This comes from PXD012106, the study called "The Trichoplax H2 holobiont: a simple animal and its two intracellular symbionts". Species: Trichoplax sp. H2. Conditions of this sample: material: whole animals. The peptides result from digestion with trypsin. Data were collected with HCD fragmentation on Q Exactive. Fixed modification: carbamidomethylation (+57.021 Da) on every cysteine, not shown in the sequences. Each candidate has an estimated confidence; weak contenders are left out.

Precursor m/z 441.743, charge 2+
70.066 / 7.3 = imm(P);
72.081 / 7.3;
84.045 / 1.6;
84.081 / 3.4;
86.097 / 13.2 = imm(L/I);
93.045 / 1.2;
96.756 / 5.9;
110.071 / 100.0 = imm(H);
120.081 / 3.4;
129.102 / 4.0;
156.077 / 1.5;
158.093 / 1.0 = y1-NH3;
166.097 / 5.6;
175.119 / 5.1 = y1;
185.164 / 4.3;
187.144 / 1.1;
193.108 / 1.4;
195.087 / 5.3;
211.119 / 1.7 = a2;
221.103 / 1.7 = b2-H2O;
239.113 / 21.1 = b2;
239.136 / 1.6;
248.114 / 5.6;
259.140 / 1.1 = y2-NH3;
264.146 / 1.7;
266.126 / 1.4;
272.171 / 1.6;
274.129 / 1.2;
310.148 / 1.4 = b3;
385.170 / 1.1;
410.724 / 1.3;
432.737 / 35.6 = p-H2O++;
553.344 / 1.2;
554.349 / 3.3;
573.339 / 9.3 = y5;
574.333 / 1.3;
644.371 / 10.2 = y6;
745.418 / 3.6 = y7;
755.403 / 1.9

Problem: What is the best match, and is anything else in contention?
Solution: HTAPLSTR, probability 99%

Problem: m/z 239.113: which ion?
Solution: The ion at m/z 239.113 is b2, corresponding to the first 2 residues (HT), charge 1+.

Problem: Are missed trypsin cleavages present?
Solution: No site was missed.

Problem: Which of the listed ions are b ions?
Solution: b2 and b3.